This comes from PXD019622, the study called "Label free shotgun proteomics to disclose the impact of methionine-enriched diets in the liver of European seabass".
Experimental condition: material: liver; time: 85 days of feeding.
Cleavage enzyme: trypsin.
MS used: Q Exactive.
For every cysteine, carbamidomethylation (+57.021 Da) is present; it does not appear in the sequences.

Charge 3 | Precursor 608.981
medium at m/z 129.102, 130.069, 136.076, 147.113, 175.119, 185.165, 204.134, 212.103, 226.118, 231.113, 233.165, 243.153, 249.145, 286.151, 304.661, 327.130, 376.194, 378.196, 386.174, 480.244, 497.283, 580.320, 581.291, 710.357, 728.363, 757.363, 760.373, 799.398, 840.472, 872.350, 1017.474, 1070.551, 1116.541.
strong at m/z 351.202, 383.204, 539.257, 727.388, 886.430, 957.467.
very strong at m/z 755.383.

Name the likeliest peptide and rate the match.
* REPPQFIASAFTEFGK [0.99]

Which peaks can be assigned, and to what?
129.102 -> y1-H2O, 147.113 -> y1, 204.134 -> y2, 226.118 -> internal-PQ, 286.151 -> b2, 304.661 -> b5++, 351.202 -> y3, 378.196 -> b6++, 383.204 -> b3, 480.244 -> y4, 581.291 -> y5, 710.357 -> y6-H2O, 727.388 -> a6, 728.363 -> y6, 755.383 -> b6, 799.398 -> y7, 886.430 -> y8, 957.467 -> y9, 1070.551 -> y10

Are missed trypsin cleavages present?
1, C-terminal to R1.